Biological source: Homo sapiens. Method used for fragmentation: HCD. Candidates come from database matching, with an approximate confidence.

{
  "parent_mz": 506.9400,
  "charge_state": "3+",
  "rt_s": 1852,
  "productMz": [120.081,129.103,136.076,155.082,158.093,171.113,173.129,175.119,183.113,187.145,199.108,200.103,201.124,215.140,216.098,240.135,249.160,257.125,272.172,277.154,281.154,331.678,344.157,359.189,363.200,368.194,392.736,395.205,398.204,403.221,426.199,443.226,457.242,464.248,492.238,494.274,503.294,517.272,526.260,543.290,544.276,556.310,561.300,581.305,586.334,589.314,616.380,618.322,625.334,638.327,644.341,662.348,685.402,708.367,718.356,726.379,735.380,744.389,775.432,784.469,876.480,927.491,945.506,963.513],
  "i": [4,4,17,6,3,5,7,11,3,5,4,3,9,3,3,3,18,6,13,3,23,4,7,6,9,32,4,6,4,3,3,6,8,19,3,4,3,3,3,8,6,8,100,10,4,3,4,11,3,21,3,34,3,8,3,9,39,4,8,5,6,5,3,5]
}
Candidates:
1. LSGAQVSTITPTSTR (confidence 90%)
Mods: none | Molecular formula: C63H111N19O24 | Calculated mass: 1517.8049 Da | Intensity explained: 56% | Source protein: Prolow-density lipoprotein receptor-related protein 1 (LRP1, Q07954) | Organism: Homo sapiens | Residues whose order the peaks leave open: L1-S2, G3-Q5, S13-T14
Peak assignments:
y1-NH3	158.093
int. TP-CO	171.113
a2	173.129
y1	175.119
b2-H2O	183.113
int. TI-CO	187.145
int. TP	199.108
int. AQ	200.103
b2	201.124
int. TI	215.140
int. SGA	216.098
b3-H2O	240.135
int. GAQ	257.125
y5 2+	281.154
y6 2+	331.678
int. SGAQ	344.157
y3	363.200
int. STIT	403.221
b5	457.242
y4	464.248
y5-H2O	543.290
y5-NH3	544.276
b6	556.310
y5	561.300
b7-H2O	625.334
y6-H2O	644.341
y6	662.348
b8-H2O	726.379
b8	744.389
y7	775.432
y8	876.480
y9-H2O	945.506
y9	963.513